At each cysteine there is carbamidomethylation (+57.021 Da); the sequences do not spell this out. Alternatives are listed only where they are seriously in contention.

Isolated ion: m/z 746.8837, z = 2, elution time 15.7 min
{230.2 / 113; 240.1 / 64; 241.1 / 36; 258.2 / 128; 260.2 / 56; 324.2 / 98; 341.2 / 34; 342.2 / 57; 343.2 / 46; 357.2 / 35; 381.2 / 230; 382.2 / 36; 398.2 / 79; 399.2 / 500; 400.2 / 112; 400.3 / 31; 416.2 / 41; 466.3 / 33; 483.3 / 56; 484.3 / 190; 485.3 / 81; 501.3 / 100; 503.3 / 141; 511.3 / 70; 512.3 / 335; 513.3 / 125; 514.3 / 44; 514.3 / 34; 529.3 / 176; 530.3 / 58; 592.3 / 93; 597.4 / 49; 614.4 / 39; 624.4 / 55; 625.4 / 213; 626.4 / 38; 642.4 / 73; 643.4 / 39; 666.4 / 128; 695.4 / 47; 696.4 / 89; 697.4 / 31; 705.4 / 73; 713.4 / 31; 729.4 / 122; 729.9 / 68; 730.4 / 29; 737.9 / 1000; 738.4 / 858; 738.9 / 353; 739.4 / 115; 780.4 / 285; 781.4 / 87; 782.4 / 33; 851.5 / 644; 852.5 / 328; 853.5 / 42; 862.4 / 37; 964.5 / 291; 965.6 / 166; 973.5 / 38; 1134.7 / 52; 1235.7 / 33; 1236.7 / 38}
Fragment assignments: 260.2 (y2), 503.3 (y4), 666.4 (y5), 780.4 (y6), 851.5 (y7), 964.5 (y8), 1134.7 (y10), 1235.7 (y11), 258.2 (b2), 416.2 (b4), 529.3 (b5), 642.4 (b6), 713.4 (b7), 240.1 (b2-18), 341.2 (b3-18), 342.2 (b3-17), 398.2 (b4-18), 399.2 (b4-17), 511.3 (b5-18), 512.3 (b5-17), 624.4 (b6-18), 625.4 (b6-17), 695.4 (b7-18), 696.4 (b7-17), 973.5 (b9-17), 230.2 (a2), 501.3 (a5), 614.4 (a6), 737.9 (p-18(2+)), 400.2 (b4-17 isotope), 513.3 (b5-17 isotope), 530.3 (b5 isotope), 626.4 (b6-17 isotope), 643.4 (b6 isotope), 697.4 (b7-17 isotope), 781.4 (y6 isotope), 852.5 (y7 isotope), 965.6 (y8 isotope)
Peptide call: QETGLIANYNELK, almost certain
PTMs: none
Molecular formula: C65H105N17O23
Precursor mass error: -2.7 ppm
Matched intensity: 67%
Backbone bonds with an ion: 9 of 12
Protein: Low-affinity phosphate transporter PHO91 (PHO91, P27514)
Species: Saccharomyces cerevisiae
Neutral mass: 1491.753 Da
Order not fixed by the main ion series: Q1-E2, N10-E11, L12-K13

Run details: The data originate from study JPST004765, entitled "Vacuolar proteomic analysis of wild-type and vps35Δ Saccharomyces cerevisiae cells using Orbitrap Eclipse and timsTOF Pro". Organism(s): Saccharomyces cerevisiae. Conditions of this sample: strain: BY4741; material: isolated vacuoles; genotype: vps35 deletion; time: stationary phase. The proteins were cleaved with trypsin. Expect fragment mass errors of up to 0.5 m/z.